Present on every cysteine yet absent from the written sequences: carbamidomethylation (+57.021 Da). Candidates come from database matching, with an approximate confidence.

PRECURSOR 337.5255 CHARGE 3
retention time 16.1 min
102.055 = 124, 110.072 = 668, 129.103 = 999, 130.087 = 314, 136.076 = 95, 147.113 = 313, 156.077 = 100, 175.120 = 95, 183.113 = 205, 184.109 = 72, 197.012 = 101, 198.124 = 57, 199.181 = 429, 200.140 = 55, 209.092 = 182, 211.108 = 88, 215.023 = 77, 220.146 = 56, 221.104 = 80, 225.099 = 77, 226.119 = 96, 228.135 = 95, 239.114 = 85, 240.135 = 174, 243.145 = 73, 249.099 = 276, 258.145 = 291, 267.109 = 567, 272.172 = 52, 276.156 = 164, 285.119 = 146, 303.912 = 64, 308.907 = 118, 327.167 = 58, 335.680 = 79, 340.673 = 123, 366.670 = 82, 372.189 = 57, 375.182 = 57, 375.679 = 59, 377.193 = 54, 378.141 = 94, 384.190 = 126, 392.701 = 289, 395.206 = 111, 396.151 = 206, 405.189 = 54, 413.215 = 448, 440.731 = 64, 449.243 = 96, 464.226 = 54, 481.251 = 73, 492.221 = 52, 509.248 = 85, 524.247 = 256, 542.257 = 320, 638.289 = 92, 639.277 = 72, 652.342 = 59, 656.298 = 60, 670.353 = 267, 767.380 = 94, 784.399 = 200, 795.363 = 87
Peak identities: 102.055 = immonium E, 110.072 = immonium H, 129.103 = y1-H2O+, 130.087 = y1-NH3+, 147.113 = y1+, 199.181 = a2+, 200.140 = internal LN-CO, 228.135 = internal LN, 239.114 = internal EH-CO, 243.145 = internal NK, 249.099 = internal EH-H2O, 258.145 = y2-H2O+, 267.109 = internal EH, 276.156 = y2+, 327.167 = y5-NH3++, 335.680 = y5++, 372.189 = internal NKE, 378.141 = internal EHE-H2O, 384.190 = y6-NH3++, 392.701 = y6++, 395.206 = y3-H2O+, 396.151 = internal EHE, 413.215 = y3+, 440.731 = y7-NH3++, 449.243 = y7++, 509.248 = internal NKEH, 524.247 = y4-H2O+, 542.257 = y4+, 652.342 = y5-H2O+, 670.353 = y5+, 784.399 = y6+
Suggested sequence: LLNKEHEK
Confidence: high
Chemical formula: C44H75N13O14; Theoretical neutral mass: 1009.5556 Da

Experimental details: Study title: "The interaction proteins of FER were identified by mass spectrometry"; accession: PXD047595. The sample was obtained from Arabidopsis thaliana. Peptides were produced with trypsin as the protease. Fragmentation by HCD; spectra measured on Q Exactive Plus.